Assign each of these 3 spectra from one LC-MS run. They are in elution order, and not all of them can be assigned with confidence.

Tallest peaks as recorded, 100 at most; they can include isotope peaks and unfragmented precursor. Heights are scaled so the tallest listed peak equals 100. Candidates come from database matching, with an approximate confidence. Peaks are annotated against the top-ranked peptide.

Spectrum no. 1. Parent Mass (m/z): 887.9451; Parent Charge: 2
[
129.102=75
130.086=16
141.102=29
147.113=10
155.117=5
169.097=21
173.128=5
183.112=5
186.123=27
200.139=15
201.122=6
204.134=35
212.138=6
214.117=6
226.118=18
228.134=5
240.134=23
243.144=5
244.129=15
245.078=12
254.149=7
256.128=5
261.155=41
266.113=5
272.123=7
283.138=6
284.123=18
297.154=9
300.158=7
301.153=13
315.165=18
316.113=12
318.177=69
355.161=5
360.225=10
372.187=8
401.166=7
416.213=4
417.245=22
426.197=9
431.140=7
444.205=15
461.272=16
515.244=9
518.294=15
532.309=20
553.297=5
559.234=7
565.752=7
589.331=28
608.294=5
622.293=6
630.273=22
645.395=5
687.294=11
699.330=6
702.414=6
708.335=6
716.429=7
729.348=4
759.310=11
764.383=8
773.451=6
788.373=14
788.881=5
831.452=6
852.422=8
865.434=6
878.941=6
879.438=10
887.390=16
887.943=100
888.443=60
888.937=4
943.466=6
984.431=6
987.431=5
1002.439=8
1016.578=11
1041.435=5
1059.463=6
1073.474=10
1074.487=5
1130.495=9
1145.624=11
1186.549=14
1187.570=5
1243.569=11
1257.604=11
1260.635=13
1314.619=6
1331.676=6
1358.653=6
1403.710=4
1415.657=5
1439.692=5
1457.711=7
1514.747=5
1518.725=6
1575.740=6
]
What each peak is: y1 147.113, y2 261.155, y3 360.225, y4 461.272, y5 532.309, y6 645.395, y7 716.429, y8 831.452, y9 1016.578, y10 1145.624, y11 1260.635, y12 1331.676, y14 1575.740, y14++ 788.373, y15++ 852.422, b2 200.139, b3 315.165, b4 444.205, b5 515.244, b6 630.273, b7 759.310, b9 1059.463, b10 1130.495, b10++ 565.752, b11 1243.569, b11++ 622.293, b12 1314.619, b13 1415.657, b13++ 708.335, b14 1514.747, y1-H2O 129.102, y1-NH3 130.086, y2-H2O 243.144, y2-NH3 244.129, b2-NH3 183.112, b3-H2O 297.154, b4-H2O 426.197, b9-H2O 1041.435, b13-H2O++ 699.330, a4 416.213, precursor-H2O++ 878.941, precursor-NH3++ 879.438, precursor++ 887.943, internal DAI 300.158, internal DEA 316.113, internal K(+57.02)DA 372.187, internal DEAD 431.140, y14++ isotope 788.881, precursor++ isotope 888.443, precursor++ 2nd isotope 888.937
Suggested sequence: AKDEADEK(+57.02)DAIATVNK [0.70]

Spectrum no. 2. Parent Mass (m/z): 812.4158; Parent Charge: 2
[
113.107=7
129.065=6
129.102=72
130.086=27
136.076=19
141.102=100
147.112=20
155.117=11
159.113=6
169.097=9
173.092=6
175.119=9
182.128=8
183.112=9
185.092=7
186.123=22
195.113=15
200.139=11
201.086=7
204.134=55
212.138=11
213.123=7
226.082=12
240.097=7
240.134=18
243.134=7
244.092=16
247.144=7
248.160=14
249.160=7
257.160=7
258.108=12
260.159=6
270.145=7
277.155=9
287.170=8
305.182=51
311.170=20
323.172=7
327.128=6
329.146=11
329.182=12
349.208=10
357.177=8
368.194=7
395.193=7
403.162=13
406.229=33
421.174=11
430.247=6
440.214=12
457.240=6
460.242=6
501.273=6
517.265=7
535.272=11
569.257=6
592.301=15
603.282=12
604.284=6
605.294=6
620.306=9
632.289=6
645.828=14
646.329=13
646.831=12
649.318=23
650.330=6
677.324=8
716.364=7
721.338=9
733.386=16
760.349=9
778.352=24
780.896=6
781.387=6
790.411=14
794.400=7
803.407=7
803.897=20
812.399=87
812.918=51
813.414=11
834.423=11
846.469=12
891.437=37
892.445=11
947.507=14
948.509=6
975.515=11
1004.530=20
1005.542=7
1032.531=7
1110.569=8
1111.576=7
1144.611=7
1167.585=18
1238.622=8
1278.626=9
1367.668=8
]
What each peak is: y1 204.134, y2 305.182, y3 406.229, y4 535.272, y5 649.318, y6 778.352, y7 891.437, y8 1004.530, y9 1167.585, b2 200.139, b3 329.182, b4 457.240, b5 620.306, b6 733.386, b7 846.469, b8 975.515, y1-H2O 186.123, y2-H2O 287.170, y4-H2O 517.265, y5-NH3 632.289, y6-H2O 760.349, y10-NH3 1278.626, b2-H2O 182.128, b2-NH3 183.112, b3-H2O 311.170, b4-NH3 440.214, b5-NH3 603.282, b6-NH3 716.364, precursor-H2O++ 803.407, precursor-NH3++ 803.897, internal AE-CO 173.092, internal AE 201.086, internal EN-H2O 226.082, internal EQ-H2O 240.097, internal LE 243.134, internal EN 244.092, internal YL-CO 249.160, internal EQ 258.108, internal YL 277.155, internal AEQ 329.146, internal LEN 357.177, internal EQY-H2O 403.162, internal EQY 421.174, imm Y 136.076, b5-NH3 isotope 604.284, y7 isotope 892.445, y8 isotope 1005.542
Suggested sequence: KAEQYLLENETTK(+57.02) [0.55]; or KAEQYLLENE(+57.02)TTK [0.10]
Too few site-determining ions to place the modification firmly.

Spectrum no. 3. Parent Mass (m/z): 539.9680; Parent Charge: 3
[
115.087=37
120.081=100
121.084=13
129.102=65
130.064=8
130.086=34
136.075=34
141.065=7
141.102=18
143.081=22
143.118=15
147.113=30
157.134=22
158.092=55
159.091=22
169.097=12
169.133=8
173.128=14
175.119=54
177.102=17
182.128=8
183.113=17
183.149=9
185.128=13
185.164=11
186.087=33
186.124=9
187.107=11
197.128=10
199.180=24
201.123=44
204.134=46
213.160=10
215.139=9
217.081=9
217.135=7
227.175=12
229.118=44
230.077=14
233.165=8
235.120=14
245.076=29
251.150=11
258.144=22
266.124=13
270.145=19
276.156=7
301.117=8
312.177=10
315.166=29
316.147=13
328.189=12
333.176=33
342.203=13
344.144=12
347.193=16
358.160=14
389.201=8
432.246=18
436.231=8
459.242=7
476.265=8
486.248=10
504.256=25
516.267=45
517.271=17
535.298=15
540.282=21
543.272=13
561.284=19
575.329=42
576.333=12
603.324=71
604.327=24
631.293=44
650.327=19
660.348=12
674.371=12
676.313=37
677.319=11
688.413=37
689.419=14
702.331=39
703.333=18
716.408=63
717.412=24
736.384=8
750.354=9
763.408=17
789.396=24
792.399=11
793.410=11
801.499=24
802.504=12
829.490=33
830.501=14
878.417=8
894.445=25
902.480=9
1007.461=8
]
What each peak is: y1 147.113, y2 333.176, y3 432.246, y4 561.284, y5 676.313, y6 789.396, y7 902.480, b4 504.256, b5 603.324, b6 716.408, b7 829.490, b12++ 736.384, y1-H2O 129.102, y1-NH3 130.086, y2-H2O 315.166, y2-NH3 316.147, y4-H2O 543.272, b4-H2O 486.248, a5 575.329, a6 688.413, a7 801.499, internal LLD 342.203, internal DEV 344.144, internal LDE 358.160, imm Y 136.075, a5 isotope 576.333, b5 isotope 604.327, y5 isotope 677.319, a6 isotope 689.419, b6 isotope 717.412, a7 isotope 802.504, b7 isotope 830.501
Suggested sequence: RPYSVILLDEVE(+57.02)K [0.65]; or RPYSVILLDEVEK(+57.02) [0.10]
Too few site-determining ions to place the modification firmly.

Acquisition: Taxon: Escherichia coli. The proteins underwent trypsin digestion. The instrument was Q Exactive, and the fragmentation method was HCD.